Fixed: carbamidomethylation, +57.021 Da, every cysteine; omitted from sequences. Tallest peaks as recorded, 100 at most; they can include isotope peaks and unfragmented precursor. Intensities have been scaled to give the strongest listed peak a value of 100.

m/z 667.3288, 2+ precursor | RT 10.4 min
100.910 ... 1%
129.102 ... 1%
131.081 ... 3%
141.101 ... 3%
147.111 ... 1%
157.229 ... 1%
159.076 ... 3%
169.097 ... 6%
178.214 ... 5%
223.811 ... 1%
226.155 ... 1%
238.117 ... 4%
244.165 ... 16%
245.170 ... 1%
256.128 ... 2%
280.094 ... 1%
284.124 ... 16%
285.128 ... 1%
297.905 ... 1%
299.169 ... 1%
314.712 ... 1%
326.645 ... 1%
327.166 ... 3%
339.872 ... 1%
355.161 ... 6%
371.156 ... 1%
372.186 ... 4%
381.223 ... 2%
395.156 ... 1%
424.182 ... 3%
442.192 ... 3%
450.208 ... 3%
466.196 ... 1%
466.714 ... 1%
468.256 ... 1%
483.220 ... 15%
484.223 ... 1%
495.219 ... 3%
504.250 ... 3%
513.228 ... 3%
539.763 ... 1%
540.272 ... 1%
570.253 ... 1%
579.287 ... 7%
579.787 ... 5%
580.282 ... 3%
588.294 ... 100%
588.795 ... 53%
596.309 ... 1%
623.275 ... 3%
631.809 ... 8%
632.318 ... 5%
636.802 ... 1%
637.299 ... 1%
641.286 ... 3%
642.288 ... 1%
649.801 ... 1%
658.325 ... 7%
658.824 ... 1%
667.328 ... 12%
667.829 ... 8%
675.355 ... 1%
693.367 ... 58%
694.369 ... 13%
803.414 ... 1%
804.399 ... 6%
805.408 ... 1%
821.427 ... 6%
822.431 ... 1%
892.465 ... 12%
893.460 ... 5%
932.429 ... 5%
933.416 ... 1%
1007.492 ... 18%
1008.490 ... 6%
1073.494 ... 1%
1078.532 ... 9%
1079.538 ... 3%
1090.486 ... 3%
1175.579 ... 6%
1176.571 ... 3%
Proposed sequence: ASPADAQPQSHPK 99%
Molecular formula: C56H88N18O20
Intensity explained: 93%
Measured neutral mass: 1332.643 Da
Stretches of unproven order: none
Assigned peaks:
y1-H2O	129.10
a2	131.08
int(PA-CO)	141.10
y1	147.11
b2	159.08
int(PA)	169.10
y2-H2O	226.16
b3-H2O	238.12
y2	244.17
y2 M+1	245.17
b3	256.13
int(PAD)	284.12
int(PAD) M+1	285.13
a4	299.17
b4	327.17
int(PADA)	355.16
int(SPAD)	371.16
y3	381.22
b5-H2O	424.18
b5	442.19
int(PQSH)	450.21
y4	468.26
int(PADAQ)	483.22
int(PADAQ) M+1	484.22
b6-H2O	495.22
y9²⁺	504.25
b6	513.23
y10²⁺	539.76
y10²⁺ M+1	540.27
y5-NH3	579.29
y5-NH3 M+1	580.28
y11²⁺	588.29
y11²⁺ M+1	588.80
y5	596.31
b7-H2O	623.28
y12²⁺	631.81
y12²⁺ M+1	632.32
b7	641.29
b7 M+1	642.29
parent-H2O²⁺	658.33
parent-H2O²⁺ M+1	658.82
parent²⁺	667.33
parent²⁺ M+1	667.83
y6-H2O	675.36
y6	693.37
y6 M+1	694.37
y7-H2O	803.41
y7-NH3	804.40
y7-NH3 M+1	805.41
y7	821.43
y7 M+1	822.43
y8	892.47
y8 M+1	893.46
y9	1007.49
y9 M+1	1008.49
y10	1078.53
y10 M+1	1079.54
b11	1090.49
y11	1175.58
y11 M+1	1176.57

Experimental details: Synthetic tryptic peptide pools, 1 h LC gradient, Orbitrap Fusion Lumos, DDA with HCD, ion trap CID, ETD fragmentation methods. Conditions of this sample: run type: standard; material: synthetic tryptic peptide pool. These are HCD spectra. The sample consists of synthetic peptides.